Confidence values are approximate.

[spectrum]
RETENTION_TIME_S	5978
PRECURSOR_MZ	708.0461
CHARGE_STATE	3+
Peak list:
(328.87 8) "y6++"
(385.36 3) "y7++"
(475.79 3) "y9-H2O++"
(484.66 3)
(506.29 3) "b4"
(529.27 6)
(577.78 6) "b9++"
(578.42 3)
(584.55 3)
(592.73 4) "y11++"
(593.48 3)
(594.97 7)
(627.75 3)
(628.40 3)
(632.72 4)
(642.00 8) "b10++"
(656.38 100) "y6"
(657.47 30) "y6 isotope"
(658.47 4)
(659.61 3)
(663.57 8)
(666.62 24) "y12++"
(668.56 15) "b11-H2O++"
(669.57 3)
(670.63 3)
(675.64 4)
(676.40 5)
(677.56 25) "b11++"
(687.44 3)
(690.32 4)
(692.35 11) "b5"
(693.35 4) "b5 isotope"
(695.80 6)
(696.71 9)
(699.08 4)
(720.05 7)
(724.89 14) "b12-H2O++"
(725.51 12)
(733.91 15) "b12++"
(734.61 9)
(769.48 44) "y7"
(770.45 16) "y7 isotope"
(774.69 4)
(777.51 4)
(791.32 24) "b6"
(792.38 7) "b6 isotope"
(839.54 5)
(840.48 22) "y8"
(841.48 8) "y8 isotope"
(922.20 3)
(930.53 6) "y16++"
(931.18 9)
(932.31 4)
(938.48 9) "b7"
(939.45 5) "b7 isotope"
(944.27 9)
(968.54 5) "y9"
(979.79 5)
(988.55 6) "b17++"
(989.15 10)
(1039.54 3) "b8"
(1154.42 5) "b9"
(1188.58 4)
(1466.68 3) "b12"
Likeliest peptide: VYKDWVFTDQALPADLIK (confidence 99%)
PTMs: none; Formula: C101H152N22O28; Calculated mass: 2121.1146 Da; Precursor mass error: +0.9 ppm; Explained intensity: 71%; Bonds covered: 11 of 17; From protein: Lipoxygenase (KIW84_045830, A0A9D4XK01); Protein's organism: Pisum sativum; Observed mass: 2121.116 Da; Order not shown by the fragments: V1-Y2, K3-D4, P13-I17

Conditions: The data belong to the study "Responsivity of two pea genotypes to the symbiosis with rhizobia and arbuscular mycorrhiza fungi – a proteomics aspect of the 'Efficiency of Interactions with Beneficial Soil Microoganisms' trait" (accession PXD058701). Sample from Lathyrus oleraceus. Roots ground frozen, phenol extraction with methanol/ammonium acetate precipitation, TCEP/iodoacetamide, trypsin digestion, C18 stage-tip cleanup; label-free nanoLC (PepMap C18) DDA on LTQ-Orbitrap XL. Sample details: strain: k-3358 (low responsive); material: root; treatment: non-inoculated control; time: 4 weeks growth; medium: non-sterile soil. Peptides were generated by digestion with trypsin. Fragmentation by CID. Fragment tolerance: 0.5 m/z.